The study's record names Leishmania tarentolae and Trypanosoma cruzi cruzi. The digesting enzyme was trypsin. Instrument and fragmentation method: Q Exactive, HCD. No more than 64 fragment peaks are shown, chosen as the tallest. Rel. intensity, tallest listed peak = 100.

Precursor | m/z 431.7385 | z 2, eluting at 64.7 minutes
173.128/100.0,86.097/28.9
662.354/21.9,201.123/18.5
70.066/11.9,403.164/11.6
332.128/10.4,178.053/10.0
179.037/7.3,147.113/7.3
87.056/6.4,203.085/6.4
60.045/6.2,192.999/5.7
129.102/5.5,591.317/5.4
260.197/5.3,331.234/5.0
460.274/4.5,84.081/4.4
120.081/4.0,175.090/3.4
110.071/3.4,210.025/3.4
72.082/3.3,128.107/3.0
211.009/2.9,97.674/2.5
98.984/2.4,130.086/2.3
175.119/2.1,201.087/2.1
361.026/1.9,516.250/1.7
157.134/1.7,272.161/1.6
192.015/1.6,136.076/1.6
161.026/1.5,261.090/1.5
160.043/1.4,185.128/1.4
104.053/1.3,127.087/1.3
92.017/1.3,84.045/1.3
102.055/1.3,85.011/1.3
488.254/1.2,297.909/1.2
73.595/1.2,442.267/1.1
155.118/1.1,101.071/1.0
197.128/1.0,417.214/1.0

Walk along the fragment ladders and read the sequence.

The precursor appears at m/z 431.7385 with charge 2+; its neutral mass is 861.462 Da.

In the y series, reading runs from the C-terminus and begins at water plus a proton (19.018):
y1 147.113: +128.095 = K
y2 260.197: +113.084 = L/I
y3 331.234: +71.037 = A
y4 460.274: +129.040 = E
y5 591.317: +131.043 = M
y6 662.354: +71.037 = A
The whole peptide (MH+) lies 200.12 above the last y ion, matching possibly L/I + S, or T + V

b series | from N-terminus | start H+ (1.007):
b2 201.123: +200.116 = possibly L/I + S, or T + V
b3 272.161: +71.038 = A

So far the sequence reads {200.116}AMEALK, with masses in place of the unread parts. L = Leu or Ile.

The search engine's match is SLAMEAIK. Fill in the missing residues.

Gap 200.116 -> SL (200.116)
Its calculated mass is 861.463 Da, and the precursor gives 861.462.

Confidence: confident
Assignments: a1 at 60.045, imm. E-H2O at 84.045, imm. K-NH3 at 84.081, imm. L/I at 86.097, imm. E at 102.055, imm. M at 104.053, y1-H2O at 129.102, y1-NH3 at 130.086, y1 at 147.113, internal LA-CO at 157.134, a2 at 173.128, internal AM-CO at 175.090, internal LA at 185.128, internal EA at 201.087, b2 at 201.123, internal AM at 203.085, y2 at 260.197, internal ME at 261.090, b3 at 272.161, y3 at 331.234, internal AME at 332.128, internal AMEA at 403.164, y4-H2O at 442.267, y4 at 460.274, y5 at 591.317, y6 at 662.354